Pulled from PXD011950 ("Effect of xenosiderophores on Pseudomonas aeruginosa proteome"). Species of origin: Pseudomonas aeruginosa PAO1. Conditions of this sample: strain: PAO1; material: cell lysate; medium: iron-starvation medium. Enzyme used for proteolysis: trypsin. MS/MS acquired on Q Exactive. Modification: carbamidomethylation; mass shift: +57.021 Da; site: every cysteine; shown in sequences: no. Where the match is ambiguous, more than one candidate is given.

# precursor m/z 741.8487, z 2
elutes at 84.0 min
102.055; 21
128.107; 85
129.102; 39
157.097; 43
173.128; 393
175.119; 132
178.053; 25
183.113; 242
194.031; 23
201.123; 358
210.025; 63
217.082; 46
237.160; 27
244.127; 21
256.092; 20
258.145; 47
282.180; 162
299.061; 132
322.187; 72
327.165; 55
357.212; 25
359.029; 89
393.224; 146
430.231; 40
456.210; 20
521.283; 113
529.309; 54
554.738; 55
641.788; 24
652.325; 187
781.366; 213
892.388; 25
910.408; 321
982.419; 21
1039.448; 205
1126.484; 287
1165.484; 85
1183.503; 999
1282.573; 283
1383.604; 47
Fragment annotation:
y1	175.119
y2	322.187
y3	393.224
y4	521.283
y5	652.325
y6	781.366
y7	910.408
y8	1039.448
y9	1126.484
y10	1183.503
y11	1282.573
y11++	641.788
b2	201.123
b4	357.212
y9-H2O++	554.738
y10-H2O	1165.484
b2-H2O	183.113
b3-H2O	282.180
a2	173.128
int. VG-CO	129.102
int. VG	157.097
int. SE	217.082
int. VGS	244.127
int. TVG	258.145
E immonium	102.055
Likeliest peptide: VTVGSEEEMQAFR
Match confidence: near certain, 99%
Close rivals: none
Molecular formula: C62H99N17O23S; Calculated monoisotopic mass: 1481.6820 Da; Precursor error: +0.5 ppm; Share of listed intensity explained: 86%; Bond coverage: 11 of 12; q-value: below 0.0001; Taxon: Pseudomonas aeruginosa; Order taken from the database: V1-T2